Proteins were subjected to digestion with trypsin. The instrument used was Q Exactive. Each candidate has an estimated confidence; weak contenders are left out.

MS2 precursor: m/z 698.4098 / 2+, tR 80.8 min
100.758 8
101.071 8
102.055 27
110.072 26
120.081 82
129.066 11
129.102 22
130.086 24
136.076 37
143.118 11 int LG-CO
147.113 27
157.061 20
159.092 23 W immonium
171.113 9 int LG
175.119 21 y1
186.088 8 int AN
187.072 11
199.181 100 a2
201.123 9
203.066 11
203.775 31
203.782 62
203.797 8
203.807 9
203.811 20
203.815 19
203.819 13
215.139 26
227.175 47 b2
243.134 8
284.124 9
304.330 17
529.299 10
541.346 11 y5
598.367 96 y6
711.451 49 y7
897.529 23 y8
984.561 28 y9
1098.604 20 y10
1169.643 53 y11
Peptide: LIANSWLGPVVAR (confident)
Modifications: none
Calculated mass: 1394.8034 Da
Error: +1.2 ppm
Backbone bonds with an ion: 8 of 12
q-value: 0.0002
Observed mass: 1394.805 Da
Stretches of unproven order: P9-A12